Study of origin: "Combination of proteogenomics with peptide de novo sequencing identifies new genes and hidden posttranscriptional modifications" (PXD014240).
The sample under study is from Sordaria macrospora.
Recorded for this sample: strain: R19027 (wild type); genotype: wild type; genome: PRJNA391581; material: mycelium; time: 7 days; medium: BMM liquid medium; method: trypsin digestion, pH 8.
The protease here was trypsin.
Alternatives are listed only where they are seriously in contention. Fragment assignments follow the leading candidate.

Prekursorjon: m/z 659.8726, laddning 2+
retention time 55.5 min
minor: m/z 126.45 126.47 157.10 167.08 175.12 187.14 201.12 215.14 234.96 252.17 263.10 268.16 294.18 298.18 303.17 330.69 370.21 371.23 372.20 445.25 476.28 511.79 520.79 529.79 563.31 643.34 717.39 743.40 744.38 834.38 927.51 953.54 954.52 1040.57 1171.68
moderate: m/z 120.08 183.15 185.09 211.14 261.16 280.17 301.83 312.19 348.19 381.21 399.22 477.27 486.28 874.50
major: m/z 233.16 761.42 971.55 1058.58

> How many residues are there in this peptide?
It has 12 residues.

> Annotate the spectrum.
120.08 F immonium
157.10 int SP-CO
167.08 int SP-H2O
175.12 y1
183.15 int PI-CO
185.09 int SP
187.14 int IT-CO
201.12 int LS
211.14 int PI
215.14 int IT
233.16 a2
261.16 b2
280.17 int LSP-H2O
294.18 int PIT-H2O
298.18 int LSP
312.19 int PIT
330.69 y6++
348.19 b3
372.20 y7-H2O++
381.21 y7++
399.22 int SPIT
445.25 b4
476.28 y4
477.27 y9-H2O++
486.28 y9++
520.79 y10-H2O++
529.79 y10++
563.31 y5
643.34 y6-NH3
743.40 y7-H2O
744.38 y7-NH3
761.42 y7
874.50 y8
953.54 y9-H2O
954.52 y9-NH3
971.55 y9
1040.57 y10-H2O
1058.58 y10
1171.68 y11

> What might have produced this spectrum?
- FLSPITPSSTLR (confidence 0.99)

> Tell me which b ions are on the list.
b2, b3 and b4.

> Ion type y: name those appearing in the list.
y1, y4, y5, y6, y7, y8, y9, y10 and y11.

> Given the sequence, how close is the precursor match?
m/z calculated: 659.8719. Resulting error: +1.1 ppm.

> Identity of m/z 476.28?
Assignment for m/z 476.28: y4, i.e. the last 4 residues (STLR), charge 1+.